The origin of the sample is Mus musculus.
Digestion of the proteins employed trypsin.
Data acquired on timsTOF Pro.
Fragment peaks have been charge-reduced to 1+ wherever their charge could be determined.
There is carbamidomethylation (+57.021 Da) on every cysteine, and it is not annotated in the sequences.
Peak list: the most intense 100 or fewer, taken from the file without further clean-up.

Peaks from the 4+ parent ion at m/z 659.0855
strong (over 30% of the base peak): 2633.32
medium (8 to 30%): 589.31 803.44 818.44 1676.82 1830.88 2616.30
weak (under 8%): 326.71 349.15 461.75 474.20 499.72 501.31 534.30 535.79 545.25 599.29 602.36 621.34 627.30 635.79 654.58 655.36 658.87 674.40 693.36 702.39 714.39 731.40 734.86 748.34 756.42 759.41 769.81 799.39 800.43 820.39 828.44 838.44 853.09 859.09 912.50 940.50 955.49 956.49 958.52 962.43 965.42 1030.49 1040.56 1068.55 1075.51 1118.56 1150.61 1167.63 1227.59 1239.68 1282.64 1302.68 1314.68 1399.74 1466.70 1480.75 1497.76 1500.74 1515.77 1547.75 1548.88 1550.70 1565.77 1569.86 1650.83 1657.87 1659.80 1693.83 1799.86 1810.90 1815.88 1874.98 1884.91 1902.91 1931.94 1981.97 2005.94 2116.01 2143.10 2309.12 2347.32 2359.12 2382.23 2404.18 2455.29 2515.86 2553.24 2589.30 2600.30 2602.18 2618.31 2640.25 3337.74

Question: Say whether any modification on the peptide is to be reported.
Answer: Modifications to report: none.

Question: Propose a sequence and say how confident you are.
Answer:
1. RTSPFLTHQVFNSYHSETNLVR 0.99

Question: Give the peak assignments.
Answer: 461.75 [b8-H2O^2+], 501.31 [y4], 589.31 [b5], 602.36 [y5], 654.58 [precursor-H2O^4+], 674.40 [a6], 702.39 [b6], 731.40 [y6], 800.43 [y7-H2O], 803.44 [b7], 818.44 [y7], 940.50 [b8], 955.49 [y8], 956.49 [y8 13C], 1040.56 [a9], 1068.55 [b9], 1118.56 [y9], 1150.61 [b10-NH3], 1167.63 [b10], 1314.68 [b11], 1466.70 [y12], 1497.76 [b13-H2O], 1515.77 [b13], 1547.75 [y13-H2O], 1565.77 [y13], 1676.82 [y14-NH3], 1693.83 [y14], 1815.88 [b15], 1830.88 [y15], 1884.91 [b16-H2O], 1902.91 [b16], 1931.94 [y16], 2116.01 [b18-NH3], 2359.12 [y20-NH3], 2633.32 [precursor]

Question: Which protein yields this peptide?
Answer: Glycine dehydrogenase (decarboxylating), mitochondrial (Gldc, Q91W43), residues 520 to 541.